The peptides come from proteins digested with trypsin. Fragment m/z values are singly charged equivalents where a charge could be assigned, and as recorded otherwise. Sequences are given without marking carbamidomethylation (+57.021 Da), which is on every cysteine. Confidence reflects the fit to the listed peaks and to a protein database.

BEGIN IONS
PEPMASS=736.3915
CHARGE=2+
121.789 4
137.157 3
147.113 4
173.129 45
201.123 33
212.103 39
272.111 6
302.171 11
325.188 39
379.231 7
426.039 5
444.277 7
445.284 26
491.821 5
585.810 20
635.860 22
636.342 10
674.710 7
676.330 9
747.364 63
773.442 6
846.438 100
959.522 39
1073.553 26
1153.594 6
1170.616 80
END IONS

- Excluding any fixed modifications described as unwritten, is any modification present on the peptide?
  No.

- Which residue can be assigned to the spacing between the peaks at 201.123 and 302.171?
  Difference 101.048, in line with threonine (T) (residue mass 101.048).

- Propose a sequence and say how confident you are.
  SLTPNIVANQESAK
Match probability: 0.99

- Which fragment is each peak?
  y1+ at 147.113; a2+ at 173.129; b2+ at 201.123; internal PN at 212.103; b3+ at 302.171; internal PNI at 325.188; y11++ at 585.810; y12++ at 636.342; y6+ at 676.330; y7+ at 747.364; y8+ at 846.438; y9+ at 959.522; y10+ at 1073.553; y11-NH3+ at 1153.594; y11+ at 1170.616

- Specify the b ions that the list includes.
  b2 and b3.

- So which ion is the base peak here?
  The peak at m/z 846.438 is the ion y8+, which here means the last 8 residues (VANQESAK), charge 1+.